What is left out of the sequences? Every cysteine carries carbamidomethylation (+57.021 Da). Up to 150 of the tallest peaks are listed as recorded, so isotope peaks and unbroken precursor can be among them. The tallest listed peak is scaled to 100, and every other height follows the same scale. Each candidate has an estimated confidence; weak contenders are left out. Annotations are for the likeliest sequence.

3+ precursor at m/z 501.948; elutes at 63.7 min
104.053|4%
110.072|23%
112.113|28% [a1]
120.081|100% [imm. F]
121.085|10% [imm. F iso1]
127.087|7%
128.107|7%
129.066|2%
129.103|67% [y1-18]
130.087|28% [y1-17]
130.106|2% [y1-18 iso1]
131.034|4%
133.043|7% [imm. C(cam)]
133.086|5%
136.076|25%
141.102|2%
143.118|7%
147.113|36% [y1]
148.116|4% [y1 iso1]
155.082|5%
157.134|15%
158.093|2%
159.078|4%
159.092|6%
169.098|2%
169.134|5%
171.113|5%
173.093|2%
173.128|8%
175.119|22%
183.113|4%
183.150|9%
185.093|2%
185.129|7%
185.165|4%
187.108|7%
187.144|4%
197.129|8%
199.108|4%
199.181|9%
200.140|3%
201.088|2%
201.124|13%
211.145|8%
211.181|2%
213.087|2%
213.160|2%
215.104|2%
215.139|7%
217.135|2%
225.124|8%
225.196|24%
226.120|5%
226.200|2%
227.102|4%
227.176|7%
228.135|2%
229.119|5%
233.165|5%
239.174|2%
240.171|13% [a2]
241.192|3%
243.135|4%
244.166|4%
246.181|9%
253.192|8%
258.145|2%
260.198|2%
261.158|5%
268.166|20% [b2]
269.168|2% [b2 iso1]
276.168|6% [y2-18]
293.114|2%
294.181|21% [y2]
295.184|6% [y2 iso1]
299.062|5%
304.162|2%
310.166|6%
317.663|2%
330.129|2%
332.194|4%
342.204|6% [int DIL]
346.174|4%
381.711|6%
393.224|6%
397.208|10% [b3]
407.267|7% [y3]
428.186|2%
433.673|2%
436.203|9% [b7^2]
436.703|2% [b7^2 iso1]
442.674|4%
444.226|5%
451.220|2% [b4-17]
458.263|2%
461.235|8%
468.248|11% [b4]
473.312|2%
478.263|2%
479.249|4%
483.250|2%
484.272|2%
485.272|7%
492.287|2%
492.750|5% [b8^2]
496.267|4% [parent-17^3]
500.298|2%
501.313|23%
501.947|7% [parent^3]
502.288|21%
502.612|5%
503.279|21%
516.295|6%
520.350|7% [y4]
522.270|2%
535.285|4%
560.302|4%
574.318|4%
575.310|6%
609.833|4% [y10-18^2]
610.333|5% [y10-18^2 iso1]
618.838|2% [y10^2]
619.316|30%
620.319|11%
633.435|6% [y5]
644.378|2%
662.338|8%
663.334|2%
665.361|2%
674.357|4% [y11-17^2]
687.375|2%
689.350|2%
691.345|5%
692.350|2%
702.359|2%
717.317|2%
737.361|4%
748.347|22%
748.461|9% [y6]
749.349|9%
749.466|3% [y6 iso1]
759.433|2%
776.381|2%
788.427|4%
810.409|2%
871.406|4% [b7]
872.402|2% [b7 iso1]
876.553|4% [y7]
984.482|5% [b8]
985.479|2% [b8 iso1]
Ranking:
1) [+26.0157]-LQEACKDILLFK - fairly high, 90%
Calculated monoisotopic mass: 1502.8167 Da
Share of listed intensity explained: 41%
Backbone bonds with an ion: 10 of 11
Measured neutral mass: 1502.822 Da
Order not shown by the fragments: L1-Q2

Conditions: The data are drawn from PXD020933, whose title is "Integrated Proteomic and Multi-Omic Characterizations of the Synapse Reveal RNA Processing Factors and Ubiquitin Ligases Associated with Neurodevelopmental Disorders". The study covers Homo sapiens and Mus musculus. Digestion of the proteins employed trypsin. Note that the data were acquired on Q Exactive with HCD fragmentation.